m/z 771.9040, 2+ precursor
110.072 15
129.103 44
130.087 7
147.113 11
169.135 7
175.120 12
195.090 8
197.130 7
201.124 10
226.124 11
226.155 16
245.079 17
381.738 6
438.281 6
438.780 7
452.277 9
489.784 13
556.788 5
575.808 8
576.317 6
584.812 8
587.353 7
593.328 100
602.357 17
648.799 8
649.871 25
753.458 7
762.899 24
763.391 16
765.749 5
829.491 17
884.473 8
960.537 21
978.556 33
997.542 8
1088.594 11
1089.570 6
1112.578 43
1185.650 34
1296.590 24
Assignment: EDLPQMNKLEVAR
Certainty: 0.99
Modifications: none
Formula: C65H111N19O22S
Calculated mass: 1541.7872 Da
Precursor error: +4.1 ppm
Intensity explained: 45%
Taxon: Acididesulfobacillus acetoxydans
Residues the ladder does not order: E1-D2, N7-K8, L9-A12
Annotation:
593.328,y10^2
1185.650,y10
649.871,y11^2
762.899,precursor-18^2
960.537,y8
245.079,b2
829.491,y7
763.391,precursor-17^2
175.120,y1
1088.594,y9
584.812,y10-17^2
587.353,y5

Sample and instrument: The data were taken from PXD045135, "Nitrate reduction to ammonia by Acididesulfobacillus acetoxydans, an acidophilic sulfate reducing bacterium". Sample source (organism): Acididesulfobacillus acetoxydans. Sample conditions: strain: DSM 29876; material: cells; medium: anoxic basal medium with glycerol and yeast extract; time: mid-exponential phase; treatment: sulfate as electron acceptor (20 mM sulfate). Proteolysis: trypsin. The measurements used Orbitrap Exploris 480 as the mass spectrometer and HCD for fragmentation.